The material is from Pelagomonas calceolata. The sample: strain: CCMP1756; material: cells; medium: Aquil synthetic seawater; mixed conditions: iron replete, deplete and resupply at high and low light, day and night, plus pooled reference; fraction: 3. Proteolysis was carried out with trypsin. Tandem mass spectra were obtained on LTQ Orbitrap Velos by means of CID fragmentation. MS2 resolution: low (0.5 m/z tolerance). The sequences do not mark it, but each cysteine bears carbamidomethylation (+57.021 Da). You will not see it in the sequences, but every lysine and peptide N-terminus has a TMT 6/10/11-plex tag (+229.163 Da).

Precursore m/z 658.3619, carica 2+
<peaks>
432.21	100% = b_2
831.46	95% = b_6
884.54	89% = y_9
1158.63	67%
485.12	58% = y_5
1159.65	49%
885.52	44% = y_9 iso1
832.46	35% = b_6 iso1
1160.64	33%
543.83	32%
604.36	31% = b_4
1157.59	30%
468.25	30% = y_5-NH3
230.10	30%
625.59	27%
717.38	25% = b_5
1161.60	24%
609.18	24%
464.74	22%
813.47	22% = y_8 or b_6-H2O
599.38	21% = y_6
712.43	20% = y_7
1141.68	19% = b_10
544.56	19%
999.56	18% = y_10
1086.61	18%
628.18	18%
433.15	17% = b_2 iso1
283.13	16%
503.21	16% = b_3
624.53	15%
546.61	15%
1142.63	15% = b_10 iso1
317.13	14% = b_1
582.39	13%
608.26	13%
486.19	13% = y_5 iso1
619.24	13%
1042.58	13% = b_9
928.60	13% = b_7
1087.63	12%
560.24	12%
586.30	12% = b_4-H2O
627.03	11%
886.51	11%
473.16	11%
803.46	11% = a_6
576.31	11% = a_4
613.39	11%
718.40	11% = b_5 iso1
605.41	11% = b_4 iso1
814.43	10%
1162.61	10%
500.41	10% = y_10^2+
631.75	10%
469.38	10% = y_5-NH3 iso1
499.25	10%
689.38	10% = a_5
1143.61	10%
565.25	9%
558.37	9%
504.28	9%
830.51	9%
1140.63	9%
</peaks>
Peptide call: SDATLNPGGVR (99%)
Molecular formula: C52[13C]4H95N16[15N]O19
Calculated mass: 1314.7095 Da
Share of listed intensity explained: 55%
Bonds covered: 9 of 10
Protein match: C3H1-type domain-containing protein (PECAL_2P32080, A0A8J2SC50)
Residues: 563-573
Stretches of unproven order: none